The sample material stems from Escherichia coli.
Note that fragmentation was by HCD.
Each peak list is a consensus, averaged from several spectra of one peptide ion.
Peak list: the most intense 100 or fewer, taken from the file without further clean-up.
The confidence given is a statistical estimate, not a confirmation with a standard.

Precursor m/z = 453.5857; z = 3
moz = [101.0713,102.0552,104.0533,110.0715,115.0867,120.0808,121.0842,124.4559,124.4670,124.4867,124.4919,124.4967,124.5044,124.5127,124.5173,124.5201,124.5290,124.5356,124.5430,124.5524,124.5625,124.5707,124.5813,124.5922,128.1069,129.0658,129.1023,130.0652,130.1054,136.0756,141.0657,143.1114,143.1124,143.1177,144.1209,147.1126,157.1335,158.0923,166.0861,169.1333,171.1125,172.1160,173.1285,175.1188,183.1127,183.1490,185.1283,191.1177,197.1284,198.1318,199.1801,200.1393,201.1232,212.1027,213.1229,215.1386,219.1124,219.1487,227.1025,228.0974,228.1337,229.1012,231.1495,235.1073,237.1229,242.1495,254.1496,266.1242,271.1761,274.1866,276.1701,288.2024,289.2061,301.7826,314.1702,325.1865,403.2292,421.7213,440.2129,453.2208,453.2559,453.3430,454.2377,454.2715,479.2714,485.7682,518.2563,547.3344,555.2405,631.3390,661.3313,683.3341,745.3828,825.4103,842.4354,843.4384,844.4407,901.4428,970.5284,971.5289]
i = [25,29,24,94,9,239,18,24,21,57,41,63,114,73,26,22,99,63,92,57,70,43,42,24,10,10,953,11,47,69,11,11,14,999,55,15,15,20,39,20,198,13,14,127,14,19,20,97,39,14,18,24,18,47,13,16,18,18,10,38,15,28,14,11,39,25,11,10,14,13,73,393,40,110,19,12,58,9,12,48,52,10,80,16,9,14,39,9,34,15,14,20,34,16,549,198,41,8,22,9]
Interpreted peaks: 175.1188 [y1] | 288.2024 [y2] | 403.2292 [y3] | 518.2563 [y4] | 631.3390 [y5] | 745.3828 [y6] | 842.4354 [y7] | 421.7213 [y7 2+] | 970.5284 [y8] | 485.7682 [y8 2+] | 171.1125 [b2] | 242.1495 [b3] | 158.0923 [y1-NH3] | 271.1761 [y2-NH3] | 825.4103 [y7-NH3] | 143.1177 [a2] | 157.1335 [internal LA-CO] | 185.1283 [internal LA] | 191.1177 [internal AF-CO] | 200.1393 [internal NI-CO] | 212.1027 [internal PN] | 219.1124 [internal AF] | 228.1337 [internal NI] | 276.1701 [internal FK] | 325.1865 [internal PNI] | 440.2129 [internal PNID] | 555.2405 [internal PNIDD] | 120.0808 [imm F] | 121.0842 [imm F isotope] | 144.1209 [a2 isotope] | 172.1160 [b2 isotope] | 289.2061 [y2 isotope] | 843.4384 [y7 isotope] | 844.4407 [y7 2nd isotope] | 971.5289 [y8 isotope]
Suggested sequence: GLAFKPNIDDLR, probability 99%
Formula: C61H99N17O18 | Calculated monoisotopic mass: 1357.7354 Da | Backbone bonds with an ion: 10 of 11 | Organism: Escherichia coli | Residues whose order the peaks leave open: G1-L2